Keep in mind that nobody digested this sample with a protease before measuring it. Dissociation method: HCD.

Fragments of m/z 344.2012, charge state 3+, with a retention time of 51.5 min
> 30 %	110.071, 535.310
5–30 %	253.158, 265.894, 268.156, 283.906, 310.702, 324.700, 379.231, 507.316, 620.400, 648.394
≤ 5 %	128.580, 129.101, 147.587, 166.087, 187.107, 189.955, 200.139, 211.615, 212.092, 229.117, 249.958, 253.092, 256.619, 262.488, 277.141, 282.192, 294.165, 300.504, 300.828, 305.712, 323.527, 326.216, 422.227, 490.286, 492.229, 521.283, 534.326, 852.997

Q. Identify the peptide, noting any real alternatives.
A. HRAGLLHNI
Match confidence: 95%
Other candidates: none found

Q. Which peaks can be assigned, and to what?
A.
b2 294.17
b2^2 147.59
b4 422.23
b4^2 211.62
b5 535.31
b5^2 268.16
b6 648.39
b6^2 324.70
y2-17 229.12
b2-17 277.14
a5 507.32
a6 620.40
imm H 110.07

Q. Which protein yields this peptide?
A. DNA-dependent protein kinase catalytic subunit (PRKDC, P78527), residues 1459 to 1467.

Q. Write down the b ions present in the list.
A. b2, b4, b5 and b6.